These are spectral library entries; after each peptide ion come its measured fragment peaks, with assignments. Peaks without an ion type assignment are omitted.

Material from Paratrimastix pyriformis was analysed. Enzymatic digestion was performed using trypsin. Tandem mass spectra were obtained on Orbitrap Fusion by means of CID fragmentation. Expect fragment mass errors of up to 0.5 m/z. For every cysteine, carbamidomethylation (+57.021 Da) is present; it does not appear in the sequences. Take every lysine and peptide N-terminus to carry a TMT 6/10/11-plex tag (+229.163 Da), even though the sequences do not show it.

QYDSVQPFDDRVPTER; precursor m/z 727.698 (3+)
• add_peak(358.24, 17) = b1+
• add_peak(379.34, 90) = y6++ or y9+++
• add_peak(436.79, 96) = y7++
• add_peak(494.26, 6) = y8++
• add_peak(502.21, 32) = y4+
• add_peak(503.25, 8) = y4+ isotope
• add_peak(521.26, 8) = b2+
• add_peak(601.42, 19) = y5+
• add_peak(616.55, 27) = y10++
• add_peak(619.34, 7) = b3-NH3+
• add_peak(636.32, 100) = b3+
• add_peak(637.30, 29) = b3+ isotope
• add_peak(705.41, 10) = b4-H2O+
• add_peak(713.17, 30) = b10++
• add_peak(757.44, 8) = y6+
• add_peak(773.30, 72) = y13++
• add_peak(791.12, 17) = b11++
• add_peak(794.48, 6) = a5+
• add_peak(822.52, 33) = b5+
• add_peak(823.46, 12) = b5+ isotope
• add_peak(840.67, 22) = b12++
• add_peak(950.58, 41) = b6+
• add_peak(951.64, 21) = b6+ isotope
• add_peak(995.28, 14) = b15-H2O++
• add_peak(1003.94, 16) = b15++
• add_peak(1214.70, 16) = y10-NH3+
• add_peak(1309.78, 24) = b9+
• add_peak(1424.86, 16) = b10+
Est. probability: 0.99